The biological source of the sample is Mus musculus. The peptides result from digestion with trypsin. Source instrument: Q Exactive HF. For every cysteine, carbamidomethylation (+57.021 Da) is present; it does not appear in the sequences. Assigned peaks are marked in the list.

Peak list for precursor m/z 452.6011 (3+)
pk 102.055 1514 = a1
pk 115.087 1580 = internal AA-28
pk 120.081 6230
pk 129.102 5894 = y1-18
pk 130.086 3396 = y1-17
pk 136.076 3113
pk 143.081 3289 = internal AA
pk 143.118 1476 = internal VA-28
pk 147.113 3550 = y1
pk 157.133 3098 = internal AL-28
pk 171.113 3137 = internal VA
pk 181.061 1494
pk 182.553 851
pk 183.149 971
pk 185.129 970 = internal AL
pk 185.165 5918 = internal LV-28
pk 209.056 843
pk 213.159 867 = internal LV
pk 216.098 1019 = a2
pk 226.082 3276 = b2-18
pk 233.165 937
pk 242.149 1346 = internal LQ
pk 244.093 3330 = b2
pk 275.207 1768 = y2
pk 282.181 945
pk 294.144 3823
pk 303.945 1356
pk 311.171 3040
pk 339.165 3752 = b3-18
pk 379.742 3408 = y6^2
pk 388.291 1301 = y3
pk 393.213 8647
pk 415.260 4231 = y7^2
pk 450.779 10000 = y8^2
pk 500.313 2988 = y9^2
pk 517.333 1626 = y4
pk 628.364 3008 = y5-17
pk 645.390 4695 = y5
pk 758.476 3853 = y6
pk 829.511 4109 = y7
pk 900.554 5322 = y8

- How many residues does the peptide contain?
  Residue count: 12.

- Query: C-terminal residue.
  It is lysine (K).

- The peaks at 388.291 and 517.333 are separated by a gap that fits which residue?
  Taking the difference yields 129.042, in agreement with glutamate (E), residue mass 129.043.

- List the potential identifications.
    ENLVAALQELKK | very strong, 99%

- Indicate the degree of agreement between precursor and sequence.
  The theoretical m/z is 452.6013, which gives an error of -0.4 ppm.

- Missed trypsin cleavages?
  The number of missed sites is 1: after K11.

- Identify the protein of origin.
  Transcription elongation factor A N-terminal and central domain-containing protein 2 (Tceanc2, Q8R2M0), residues 56 to 67.